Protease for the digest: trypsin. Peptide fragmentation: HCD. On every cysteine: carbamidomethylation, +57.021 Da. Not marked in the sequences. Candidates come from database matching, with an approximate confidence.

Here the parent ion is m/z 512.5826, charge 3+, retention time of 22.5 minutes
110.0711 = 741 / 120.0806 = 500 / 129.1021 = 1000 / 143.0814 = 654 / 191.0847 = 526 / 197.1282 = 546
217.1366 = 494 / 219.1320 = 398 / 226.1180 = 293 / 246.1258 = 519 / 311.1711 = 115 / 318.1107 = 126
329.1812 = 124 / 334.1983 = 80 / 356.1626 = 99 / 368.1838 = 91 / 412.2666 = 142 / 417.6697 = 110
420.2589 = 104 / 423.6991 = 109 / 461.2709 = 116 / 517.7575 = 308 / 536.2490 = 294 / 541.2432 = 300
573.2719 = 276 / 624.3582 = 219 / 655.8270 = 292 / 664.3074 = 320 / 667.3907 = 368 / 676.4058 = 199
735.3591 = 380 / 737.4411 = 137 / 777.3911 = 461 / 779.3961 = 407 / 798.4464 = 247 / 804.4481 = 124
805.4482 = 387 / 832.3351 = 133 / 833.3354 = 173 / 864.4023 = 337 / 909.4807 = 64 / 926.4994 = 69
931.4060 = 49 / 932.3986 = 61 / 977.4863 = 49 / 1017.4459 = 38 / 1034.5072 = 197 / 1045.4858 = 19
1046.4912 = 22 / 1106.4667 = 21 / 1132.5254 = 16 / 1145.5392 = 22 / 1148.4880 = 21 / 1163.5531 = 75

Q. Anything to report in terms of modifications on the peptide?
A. None.

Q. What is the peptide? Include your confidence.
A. {"QLMEGLEYCHKK": 0.99}

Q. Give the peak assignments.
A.
110.0711 H immonium
129.1021 y1-H2O
318.1107 internal MEG
356.1626 b3-NH3
368.1838 y5++
412.2666 y3
423.6991 y6-H2O++
517.7575 y8++
541.2432 b5-H2O
573.2719 y9-H2O++
735.3591 y5
864.4023 y6
977.4863 y7
1034.5072 y8
1106.4667 b9-H2O
1145.5392 y9-H2O
1163.5531 y9

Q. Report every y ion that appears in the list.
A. y3, y5, y6, y7, y8 and y9.

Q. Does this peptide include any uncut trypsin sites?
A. 1 found, after K11.